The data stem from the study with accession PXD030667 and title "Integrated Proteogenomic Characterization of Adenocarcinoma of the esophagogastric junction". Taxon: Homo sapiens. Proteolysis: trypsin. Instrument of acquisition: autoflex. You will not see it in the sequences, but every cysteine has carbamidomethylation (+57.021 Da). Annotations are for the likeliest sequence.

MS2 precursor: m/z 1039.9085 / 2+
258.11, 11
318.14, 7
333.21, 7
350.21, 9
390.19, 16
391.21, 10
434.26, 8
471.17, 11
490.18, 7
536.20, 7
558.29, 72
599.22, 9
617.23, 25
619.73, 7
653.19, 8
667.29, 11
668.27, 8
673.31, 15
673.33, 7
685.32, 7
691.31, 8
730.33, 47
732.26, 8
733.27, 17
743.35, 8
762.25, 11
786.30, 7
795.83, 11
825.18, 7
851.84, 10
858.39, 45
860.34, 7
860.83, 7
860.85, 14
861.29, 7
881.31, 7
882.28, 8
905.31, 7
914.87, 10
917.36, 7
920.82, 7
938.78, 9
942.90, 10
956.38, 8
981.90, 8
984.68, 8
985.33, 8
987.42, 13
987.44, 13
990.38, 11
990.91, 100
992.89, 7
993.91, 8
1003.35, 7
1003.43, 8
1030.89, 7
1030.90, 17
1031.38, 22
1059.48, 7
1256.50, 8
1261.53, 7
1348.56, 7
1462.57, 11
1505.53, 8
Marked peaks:
y4 390.19
y6 +PA 558.29
y7 +D 673.31
y8 +G 730.33
y9 +Q 858.39
y10 +E 987.44
y15 1462.57
y16^2 +Q 795.83
y17^2 +E 860.34
b5 617.23
b6 +D 732.26
y17-17^2 851.84
b4-18 471.17
b5-18 599.22
b9-18 1003.35
precursor-18^2 1030.90
precursor-17^2 1031.38
y17^2 isotope 860.85
Peptide: ETEEQDSDSAEQGDPAGEGK, probability 0.99
Formula: C80H123N23O42
Calculated monoisotopic mass: 2077.8196 Da
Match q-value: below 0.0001
Source protein: Tripartite motif-containing protein 16 (TRIM16, O95361)
Residues: 54-73
Protein's organism: Homo sapiens
Neutral mass: 2077.802 Da
Order taken from the database: E1-E3, S7-A10, P15-A16, G17-K20